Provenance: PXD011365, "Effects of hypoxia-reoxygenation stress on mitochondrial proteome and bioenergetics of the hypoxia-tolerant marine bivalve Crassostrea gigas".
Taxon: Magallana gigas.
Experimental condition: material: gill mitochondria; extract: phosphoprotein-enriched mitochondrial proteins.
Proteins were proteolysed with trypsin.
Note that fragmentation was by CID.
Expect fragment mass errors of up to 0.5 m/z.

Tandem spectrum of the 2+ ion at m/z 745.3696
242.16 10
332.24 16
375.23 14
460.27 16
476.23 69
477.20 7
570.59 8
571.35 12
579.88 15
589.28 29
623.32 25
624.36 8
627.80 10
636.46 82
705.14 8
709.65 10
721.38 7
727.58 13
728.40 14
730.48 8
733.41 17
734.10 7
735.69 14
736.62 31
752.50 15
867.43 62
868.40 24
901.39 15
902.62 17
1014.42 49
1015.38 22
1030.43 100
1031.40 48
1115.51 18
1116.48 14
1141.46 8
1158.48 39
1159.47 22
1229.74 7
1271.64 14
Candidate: AFLQYDYITNNK (high)
PTMs: none; Chemical formula: C69H100N16O21; Calculated monoisotopic mass: 1488.7249 Da; Mass error: -0.2 ppm; Cleavages seen: 9 of 11; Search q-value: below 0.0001; Order taken from the database: A1-F2, N11-K12
Peak identities:
  375.23 y3 +NNK
  476.23 y4 +T
  589.28 y5 +I
  752.50 y6 +Y
  867.43 y7 +D
  1030.43 y8 +Y
  1158.48 y9 +Q
  579.88 y9^2+
  1271.64 y10 +L
  636.46 y10^2+
  332.24 b3 +AFL
  460.27 b4 +Q
  623.32 b5 +Y
  901.39 b7 +DY
  1014.42 b8 +I
  1115.51 b9 +T
  1229.74 b10 +N
  571.35 y5-H2O
  1141.46 y9-NH3
  721.38 b6-NH3
  736.62 precursor-H2O^2+
  477.20 y4 isotope
  624.36 b5 isotope
  868.40 y7 isotope
  1015.38 b8 isotope
  1031.40 y8 isotope
  1116.48 b9 isotope
  1159.47 y9 isotope